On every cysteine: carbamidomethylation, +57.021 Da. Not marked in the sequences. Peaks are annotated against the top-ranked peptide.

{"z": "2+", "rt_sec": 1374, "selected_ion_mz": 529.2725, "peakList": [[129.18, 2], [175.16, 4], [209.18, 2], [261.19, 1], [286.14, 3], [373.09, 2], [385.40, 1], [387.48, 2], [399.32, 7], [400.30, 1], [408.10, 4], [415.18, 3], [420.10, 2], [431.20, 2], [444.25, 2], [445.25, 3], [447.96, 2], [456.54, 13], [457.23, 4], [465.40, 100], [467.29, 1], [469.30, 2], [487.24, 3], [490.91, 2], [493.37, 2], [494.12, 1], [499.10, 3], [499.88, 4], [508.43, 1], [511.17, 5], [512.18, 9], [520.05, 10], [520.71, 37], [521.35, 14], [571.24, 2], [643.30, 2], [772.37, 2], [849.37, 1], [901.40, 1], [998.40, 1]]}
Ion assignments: 261.19 -> y2, 487.24 -> y4, 643.30 -> y5, 772.37 -> y6, 286.14 -> b2, 415.18 -> b3, 571.24 -> b4, 399.32 -> b6 2+, 456.54 -> b7 2+, 520.71 -> prec-H2O 2+
Top hit: REERPENK
Estimated probability: 0.99
Alternatives: none close
Molecular formula: C42H72N16O16 | Error: -0.7 ppm | Matched intensity: 28% | Bonds covered: 5 of 7 | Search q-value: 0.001 | Measured neutral mass: 1056.530 Da | Order not shown by the fragments: R1-E2, P5-E6

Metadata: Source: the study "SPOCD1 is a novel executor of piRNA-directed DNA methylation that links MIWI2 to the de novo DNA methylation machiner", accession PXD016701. Material from Mus musculus was analysed. E16.5 foetal testes (50 per replicate) lysed hypotonically, benzonase-treated, anti-HA magnetic bead IP, Rapigest elution, trypsin digestion, STAGE-tip desalting; nanoLC (50 cm EasySpray) on Orbitrap Fusion Lumos, label-free DDA. Digestion was done with trypsin. Setup: Orbitrap Fusion Lumos, HCD. MS2 resolution: low (0.5 m/z tolerance).